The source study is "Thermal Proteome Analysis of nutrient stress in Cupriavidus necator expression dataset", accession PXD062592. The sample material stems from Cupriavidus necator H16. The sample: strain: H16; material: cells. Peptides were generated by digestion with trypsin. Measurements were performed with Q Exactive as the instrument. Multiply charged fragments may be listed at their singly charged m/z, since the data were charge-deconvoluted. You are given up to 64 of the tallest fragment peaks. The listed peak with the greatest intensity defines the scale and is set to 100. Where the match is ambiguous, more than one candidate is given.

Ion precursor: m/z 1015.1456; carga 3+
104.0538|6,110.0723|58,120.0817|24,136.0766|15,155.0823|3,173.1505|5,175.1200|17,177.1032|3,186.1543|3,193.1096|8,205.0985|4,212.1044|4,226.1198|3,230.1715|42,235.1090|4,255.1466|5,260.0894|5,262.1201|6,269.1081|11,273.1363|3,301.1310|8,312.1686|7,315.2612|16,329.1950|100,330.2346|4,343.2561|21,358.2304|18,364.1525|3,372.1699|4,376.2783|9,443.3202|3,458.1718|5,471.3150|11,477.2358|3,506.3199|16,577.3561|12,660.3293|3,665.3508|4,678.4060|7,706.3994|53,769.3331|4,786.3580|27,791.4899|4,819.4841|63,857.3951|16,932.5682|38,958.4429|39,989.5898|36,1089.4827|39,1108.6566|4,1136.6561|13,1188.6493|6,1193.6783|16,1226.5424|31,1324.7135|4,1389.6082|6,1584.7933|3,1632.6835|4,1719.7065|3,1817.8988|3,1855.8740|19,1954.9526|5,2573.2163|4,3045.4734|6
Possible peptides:
1) [+229.1629]-IYAELIGFGMSGDAYHMTAPNMDGPR	99%
PTMs: a TMT 6/10/11-plex tag on the N-terminus
Elemental formula: C131[13C]4H204N33[15N]O40S3
Error: -3.0 ppm
Matched intensity: 88%
Protein match: 3-oxoacyl-[acyl-carrier-protein] synthase 2 (fabF, Q0K8M3)
Species: Cupriavidus necator
Measured neutral mass: 3042.415 Da
Stretches of unproven order: G12-A14, P20-D23, G24-P25
Fragment assignments: imm(M) (104.0538), imm(H) (110.0723), imm(F) (120.0817), imm(Y) (136.0766), GP internal (155.0823), y(1) (175.1200), GF-CO internal (177.1032), GF internal (205.0985), PN internal (212.1044), cleaved tag (230.1715), YA internal (235.1090), y(2)-NH3 (255.1466), SGD internal (260.0894), GFG internal (262.1201), HM internal (269.1081), YH-CO internal (273.1363), YH internal (301.1310), y(3)-NH3 (312.1686), a(1) (315.2612), y(3) (329.1950), b(1) (343.2561), YAE internal (364.1525), AYH internal (372.1699), PNMD internal (458.1718), YAEL internal (477.2358), b(2) (506.3199), b(3) (577.3561), a(4) (678.4060), b(4) (706.3994), y(7)-NH3 (769.3331), y(7) (786.3580), a(5) (791.4899), b(5) (819.4841), y(8) (857.3951), b(6) (932.5682), y(9) (958.4429), b(7) (989.5898), y(10) (1089.4827), a(8) (1108.6566), b(8) (1136.6561), b(9) (1193.6783), y(11) (1226.5424), b(10) (1324.7135), y(12) (1389.6082), y(15) (1632.6835), b(15) (1817.8988), b(16) (1954.9526)